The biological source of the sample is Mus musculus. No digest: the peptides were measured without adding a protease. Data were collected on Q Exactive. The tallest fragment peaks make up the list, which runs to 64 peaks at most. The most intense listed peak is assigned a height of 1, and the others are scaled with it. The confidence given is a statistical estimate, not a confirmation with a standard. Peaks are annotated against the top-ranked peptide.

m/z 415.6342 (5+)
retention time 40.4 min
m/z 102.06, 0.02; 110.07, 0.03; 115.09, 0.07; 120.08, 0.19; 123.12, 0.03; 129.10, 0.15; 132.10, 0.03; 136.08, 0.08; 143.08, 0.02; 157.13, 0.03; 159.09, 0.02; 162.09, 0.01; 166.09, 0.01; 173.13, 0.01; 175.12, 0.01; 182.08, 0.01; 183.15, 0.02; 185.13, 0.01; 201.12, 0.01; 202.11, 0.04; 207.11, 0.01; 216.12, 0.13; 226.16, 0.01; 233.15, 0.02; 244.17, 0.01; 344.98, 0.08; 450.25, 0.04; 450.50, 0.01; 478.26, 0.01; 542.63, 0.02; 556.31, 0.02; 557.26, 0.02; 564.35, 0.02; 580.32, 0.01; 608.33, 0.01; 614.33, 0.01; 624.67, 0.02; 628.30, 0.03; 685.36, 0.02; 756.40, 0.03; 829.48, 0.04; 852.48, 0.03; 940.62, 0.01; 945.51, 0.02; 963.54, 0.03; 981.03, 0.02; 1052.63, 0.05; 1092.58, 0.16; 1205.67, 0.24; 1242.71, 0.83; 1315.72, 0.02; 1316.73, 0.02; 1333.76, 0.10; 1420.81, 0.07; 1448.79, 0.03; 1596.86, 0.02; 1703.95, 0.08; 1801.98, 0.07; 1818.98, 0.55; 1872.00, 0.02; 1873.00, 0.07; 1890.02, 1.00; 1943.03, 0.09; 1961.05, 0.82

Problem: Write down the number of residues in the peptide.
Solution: Residues: 18.

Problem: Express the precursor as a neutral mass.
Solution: 2073.135 Da, which is the difference m/z − 1.00728 multiplied by 5.

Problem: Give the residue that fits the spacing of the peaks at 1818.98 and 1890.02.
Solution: gap=71.04; residue=alanine (A); residue mass=71.04

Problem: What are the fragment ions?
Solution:
182.08	y1
564.35	y4
963.54	y8
1092.58	y9
1205.67	y10
1333.76	y11
1448.79	y12
1703.95	y14
852.48	y14²⁺
1818.98	y15
1890.02	y16
945.51	y16²⁺
1961.05	y17
981.03	y17²⁺
185.13	b2
556.31	b10²⁺
1316.73	y11-NH3
1872.00	y16-H2O
1873.00	y16-NH3
1943.03	y17-H2O
157.13	a2
115.09	internal AA-CO
143.08	internal AA
102.06	imm(E)
136.08	imm(Y)

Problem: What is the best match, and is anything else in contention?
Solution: IAADRVDKIERGGELRIY - 0.99

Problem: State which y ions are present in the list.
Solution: y1, y4, y8, y9, y10, y11, y12, y14, y15, y16 and y17.

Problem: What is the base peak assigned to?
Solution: m/z 1890.02 = y16; the last 16 residues (ADRVDKIERGGELRIY), charge 1+.